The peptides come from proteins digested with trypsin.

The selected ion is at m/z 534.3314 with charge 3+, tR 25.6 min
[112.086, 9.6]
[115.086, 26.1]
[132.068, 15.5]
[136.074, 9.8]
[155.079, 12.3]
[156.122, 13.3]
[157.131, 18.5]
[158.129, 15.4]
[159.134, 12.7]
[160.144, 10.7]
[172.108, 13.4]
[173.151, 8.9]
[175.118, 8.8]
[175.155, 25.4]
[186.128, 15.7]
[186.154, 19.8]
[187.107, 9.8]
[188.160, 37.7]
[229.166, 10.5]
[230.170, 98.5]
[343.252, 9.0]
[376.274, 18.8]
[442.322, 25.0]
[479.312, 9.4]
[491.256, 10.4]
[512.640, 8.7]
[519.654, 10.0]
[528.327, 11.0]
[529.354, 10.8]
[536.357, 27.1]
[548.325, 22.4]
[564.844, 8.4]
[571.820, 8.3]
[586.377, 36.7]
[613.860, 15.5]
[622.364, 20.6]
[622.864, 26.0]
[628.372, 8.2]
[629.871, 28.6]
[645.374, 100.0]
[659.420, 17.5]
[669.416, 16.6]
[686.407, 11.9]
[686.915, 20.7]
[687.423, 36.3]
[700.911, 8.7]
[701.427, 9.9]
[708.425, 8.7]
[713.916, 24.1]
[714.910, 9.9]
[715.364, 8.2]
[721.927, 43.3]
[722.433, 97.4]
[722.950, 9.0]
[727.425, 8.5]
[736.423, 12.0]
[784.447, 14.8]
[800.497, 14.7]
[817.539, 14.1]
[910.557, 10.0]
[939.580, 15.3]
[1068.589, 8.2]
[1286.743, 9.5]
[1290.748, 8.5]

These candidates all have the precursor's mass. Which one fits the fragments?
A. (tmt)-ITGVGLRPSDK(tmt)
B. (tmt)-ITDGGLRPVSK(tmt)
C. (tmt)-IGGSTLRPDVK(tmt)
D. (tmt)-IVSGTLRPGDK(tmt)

D - (tmt)-IVSGTLRPGDK(tmt). In terms of matched b and y ions, the counts are 3 for A, 4 for B, 5 for C and 10 for D.

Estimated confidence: 99%
Marked peaks: {"112.086": "imm. R-NH3", "230.170": "tag ion", "343.252": "b1", "376.274": "y1", "442.322": "b2", "528.327": "p-H2O^3", "529.354": "b3", "548.325": "y3", "571.820": "y9-NH3^2", "586.377": "b4", "629.871": "y10^2", "645.374": "y4", "669.416": "b5-H2O", "687.423": "b5", "784.447": "y5-NH3", "800.497": "b6", "939.580": "b7-NH3"}